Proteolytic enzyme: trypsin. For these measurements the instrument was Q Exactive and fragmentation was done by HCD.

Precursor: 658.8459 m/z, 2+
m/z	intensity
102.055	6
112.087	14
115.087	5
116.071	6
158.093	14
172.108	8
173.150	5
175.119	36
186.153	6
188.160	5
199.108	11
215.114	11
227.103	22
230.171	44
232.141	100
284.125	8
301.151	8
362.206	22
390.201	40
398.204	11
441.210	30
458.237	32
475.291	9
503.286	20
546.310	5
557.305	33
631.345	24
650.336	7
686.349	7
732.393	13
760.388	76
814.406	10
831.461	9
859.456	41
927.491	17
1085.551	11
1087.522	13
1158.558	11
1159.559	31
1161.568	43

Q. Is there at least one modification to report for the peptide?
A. Yes: a TMT 6/10/11-plex tag on the N-terminus and carbamidomethylation on C1.

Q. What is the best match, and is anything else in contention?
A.
1. (+229.16)-C(+57.02)LQEVPEGR (secure, 99%)

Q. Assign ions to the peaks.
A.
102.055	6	immonium E
112.087	14	immonium R-NH3
115.087	5	n/a
116.071	6	n/a
158.093	14	y1-NH3
172.108	8	n/a
173.150	5	n/a
175.119	36	y1
186.153	6	n/a
188.160	5	n/a
199.108	11	internal PE-CO
215.114	11	y2-NH3
227.103	22	internal PE
230.171	44	whole tag
232.141	100	y2
284.125	8	internal PEG
301.151	8	n/a
362.206	22	a1
390.201	40	b1
398.204	11	n/a
441.210	30	y4-NH3
458.237	32	y4
475.291	9	a2
503.286	20	b2
546.310	5	n/a
557.305	33	y5
631.345	24	b3
650.336	7	precursor-NH3 2+
686.349	7	y6
732.393	13	a4
760.388	76	b4
814.406	10	y7
831.461	9	a5
859.456	41	b5
927.491	17	y8
1085.551	11	b7
1087.522	13	n/a
1158.558	11	n/a
1159.559	31	n/a
1161.568	43	n/a